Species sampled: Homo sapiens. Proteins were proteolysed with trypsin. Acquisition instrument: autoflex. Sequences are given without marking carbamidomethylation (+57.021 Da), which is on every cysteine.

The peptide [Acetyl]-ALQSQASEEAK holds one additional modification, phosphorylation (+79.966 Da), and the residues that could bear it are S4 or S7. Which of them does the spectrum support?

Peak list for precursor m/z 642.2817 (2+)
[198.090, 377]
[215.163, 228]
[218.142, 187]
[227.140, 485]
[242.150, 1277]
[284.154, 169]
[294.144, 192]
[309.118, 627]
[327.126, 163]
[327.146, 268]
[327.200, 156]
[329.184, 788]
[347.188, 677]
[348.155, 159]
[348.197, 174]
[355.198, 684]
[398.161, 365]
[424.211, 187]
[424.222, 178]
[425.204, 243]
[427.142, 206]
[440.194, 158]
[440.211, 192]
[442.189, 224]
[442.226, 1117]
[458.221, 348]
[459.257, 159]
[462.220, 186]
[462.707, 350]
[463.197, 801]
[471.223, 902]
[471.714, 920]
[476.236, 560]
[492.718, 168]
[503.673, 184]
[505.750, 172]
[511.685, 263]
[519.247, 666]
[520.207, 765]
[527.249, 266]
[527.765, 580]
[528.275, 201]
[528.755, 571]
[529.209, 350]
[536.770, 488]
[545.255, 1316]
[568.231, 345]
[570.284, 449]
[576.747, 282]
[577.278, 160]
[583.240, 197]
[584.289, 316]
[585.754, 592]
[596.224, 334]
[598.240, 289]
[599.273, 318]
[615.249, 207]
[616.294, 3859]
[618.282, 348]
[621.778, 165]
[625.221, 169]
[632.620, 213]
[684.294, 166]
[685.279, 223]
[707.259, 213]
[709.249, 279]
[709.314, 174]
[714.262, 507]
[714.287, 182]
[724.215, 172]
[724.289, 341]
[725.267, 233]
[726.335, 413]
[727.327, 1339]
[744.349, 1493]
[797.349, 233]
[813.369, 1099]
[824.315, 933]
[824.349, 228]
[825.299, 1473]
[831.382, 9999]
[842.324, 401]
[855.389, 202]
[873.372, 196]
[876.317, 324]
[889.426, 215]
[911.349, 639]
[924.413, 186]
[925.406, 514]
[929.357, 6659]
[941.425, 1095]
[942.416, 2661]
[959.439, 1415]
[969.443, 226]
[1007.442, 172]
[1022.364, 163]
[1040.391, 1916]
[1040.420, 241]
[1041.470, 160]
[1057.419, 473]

S7 accounts for b4 at 442.226, b5 at 570.284 and y6 at 714.262, which S4 cannot do. The site turns out to be S7: [Acetyl]-ALQSQAS[Phospho]EEAK.

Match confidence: very high
Ions assigned:
347.188,y3
476.236,y4
714.262,y6
842.324,y7
929.357,y8
1057.419,y9
529.209,y9^2
585.754,y10^2
227.140,b2
355.198,b3
442.226,b4
570.284,b5
329.184,y3-H2O
458.221,y4-H2O
545.255,y5-H3PO4
625.221,y5-H2O
616.294,y6-H3PO4
744.349,y7-H3PO4
824.315,y7-H2O
825.299,y7-NH3
831.382,y8-H3PO4
911.349,y8-H2O
959.439,y9-H3PO4
1040.391,y9-NH3
520.207,y9-H2O^2
536.770,y10-H3PO4^2
576.747,y10-H2O^2
424.222,b4-H2O
425.204,b4-NH3
327.200,a3
242.150,int LQ